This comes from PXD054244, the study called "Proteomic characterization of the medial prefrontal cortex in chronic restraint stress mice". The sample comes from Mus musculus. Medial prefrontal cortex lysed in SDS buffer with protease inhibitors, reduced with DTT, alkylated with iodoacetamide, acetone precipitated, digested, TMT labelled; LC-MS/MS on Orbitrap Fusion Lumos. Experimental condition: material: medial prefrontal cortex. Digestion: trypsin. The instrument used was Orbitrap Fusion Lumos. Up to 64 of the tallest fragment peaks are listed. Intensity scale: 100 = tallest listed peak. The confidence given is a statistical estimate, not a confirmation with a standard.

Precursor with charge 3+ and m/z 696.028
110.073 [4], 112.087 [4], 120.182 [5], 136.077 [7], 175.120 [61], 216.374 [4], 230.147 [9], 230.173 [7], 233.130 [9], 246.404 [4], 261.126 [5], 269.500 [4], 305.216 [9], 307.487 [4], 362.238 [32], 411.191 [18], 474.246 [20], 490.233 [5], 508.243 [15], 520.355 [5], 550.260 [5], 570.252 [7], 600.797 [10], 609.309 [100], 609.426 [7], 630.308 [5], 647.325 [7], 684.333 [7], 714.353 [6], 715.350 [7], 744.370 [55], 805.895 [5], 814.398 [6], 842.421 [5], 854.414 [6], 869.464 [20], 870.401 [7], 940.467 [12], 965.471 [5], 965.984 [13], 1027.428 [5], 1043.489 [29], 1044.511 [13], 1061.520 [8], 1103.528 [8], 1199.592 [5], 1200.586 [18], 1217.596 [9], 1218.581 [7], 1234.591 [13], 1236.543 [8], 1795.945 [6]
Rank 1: (tmtpro)-GPPPTDPYGRPPPYDR (0.90)
Modifications: a TMTpro tag on the N-terminus
Calculated monoisotopic mass: 2085.0604 Da
Organism: Mus musculus
Observed mass: 2085.062 Da
Order not shown by the fragments: P3-D6, P7-R10, P13-D15
Fragment assignments: imm. R-17 at 112.087; imm. Y at 136.077; y1 at 175.120; internal PY-28 at 233.130; internal PY at 261.126; tag ion at 305.216; b1 at 362.238; internal PPTD at 411.191; internal PYGR at 474.246; internal PPPTD at 508.243; y4 at 550.260; y10-17^2+ at 600.797; y10^2+ at 609.309; y5 at 647.325; y6 at 744.370; y14-17^2+ at 805.895; y14^2+ at 814.398; y15-17^2+ at 854.414; b6 at 869.464; y8-17 at 940.467; y9-17 at 1103.528; y10-18 at 1199.592; y10-17 at 1200.586; y10 at 1217.596